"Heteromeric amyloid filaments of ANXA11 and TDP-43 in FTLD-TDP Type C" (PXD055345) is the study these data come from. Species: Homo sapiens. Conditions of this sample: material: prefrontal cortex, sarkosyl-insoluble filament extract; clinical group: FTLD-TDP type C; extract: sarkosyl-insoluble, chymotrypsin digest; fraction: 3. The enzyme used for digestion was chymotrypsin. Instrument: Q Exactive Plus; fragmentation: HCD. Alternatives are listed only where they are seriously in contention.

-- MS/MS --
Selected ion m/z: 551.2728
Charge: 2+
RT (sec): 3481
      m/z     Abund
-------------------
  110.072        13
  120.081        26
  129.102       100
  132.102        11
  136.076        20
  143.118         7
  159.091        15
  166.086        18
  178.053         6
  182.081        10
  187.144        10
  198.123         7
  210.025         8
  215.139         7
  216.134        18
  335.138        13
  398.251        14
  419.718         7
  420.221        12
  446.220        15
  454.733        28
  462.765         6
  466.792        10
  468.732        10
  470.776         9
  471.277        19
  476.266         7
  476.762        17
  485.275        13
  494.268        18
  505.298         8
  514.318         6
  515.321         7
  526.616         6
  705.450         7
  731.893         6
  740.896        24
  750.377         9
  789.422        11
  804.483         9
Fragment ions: 166.086 y1 +F, 750.377 b7, 468.732 b8^2 +W, 120.081 imm. F, 136.076 imm. Y, 159.091 imm. W
Potential peptides:
* KGGSKEYWF	likely, 65%
Precursor neutral mass: 1100.531 Da